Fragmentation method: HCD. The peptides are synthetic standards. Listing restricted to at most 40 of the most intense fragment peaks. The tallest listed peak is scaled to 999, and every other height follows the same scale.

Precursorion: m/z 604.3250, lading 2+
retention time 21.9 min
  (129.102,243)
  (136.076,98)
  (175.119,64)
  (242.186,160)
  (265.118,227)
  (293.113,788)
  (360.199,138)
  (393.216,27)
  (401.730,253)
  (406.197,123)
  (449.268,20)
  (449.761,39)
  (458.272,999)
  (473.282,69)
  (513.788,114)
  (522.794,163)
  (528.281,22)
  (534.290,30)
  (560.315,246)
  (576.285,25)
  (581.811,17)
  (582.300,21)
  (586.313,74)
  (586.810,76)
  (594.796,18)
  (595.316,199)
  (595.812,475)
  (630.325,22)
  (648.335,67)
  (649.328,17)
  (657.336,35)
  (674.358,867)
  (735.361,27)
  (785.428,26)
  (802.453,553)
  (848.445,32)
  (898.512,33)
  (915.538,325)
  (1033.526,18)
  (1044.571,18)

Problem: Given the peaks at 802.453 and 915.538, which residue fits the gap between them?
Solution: The residue mass of leucine or isoleucine (L/I) is 113.084, which matches the gap of 113.085.

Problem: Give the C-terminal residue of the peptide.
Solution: R, arginine.

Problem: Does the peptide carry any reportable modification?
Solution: The answer is no.

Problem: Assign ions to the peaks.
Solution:
y1	175.12
y3	360.20
y4	473.28
y5	560.32
y6	674.36
y7	802.45
y7²⁺	401.73
y8	915.54
y8²⁺	458.27
y9	1044.57
y9²⁺	522.79
b2	293.11
b3	406.20
b4	534.29
b5	648.34
b6	735.36
b7	848.45
b9	1033.53
y6-NH3	657.34
y7-NH3	785.43
y7-NH3²⁺	393.22
y8-NH3	898.51
y8-H2O²⁺	449.27
y8-NH3²⁺	449.76
y9-H2O²⁺	513.79
b5-H2O	630.33
a2	265.12
precursor-H2O²⁺	595.32
precursor-NH3²⁺	595.81
internal IK	242.19
imm Y	136.08

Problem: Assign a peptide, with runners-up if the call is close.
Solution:
- YEIKNSLGQR (99%)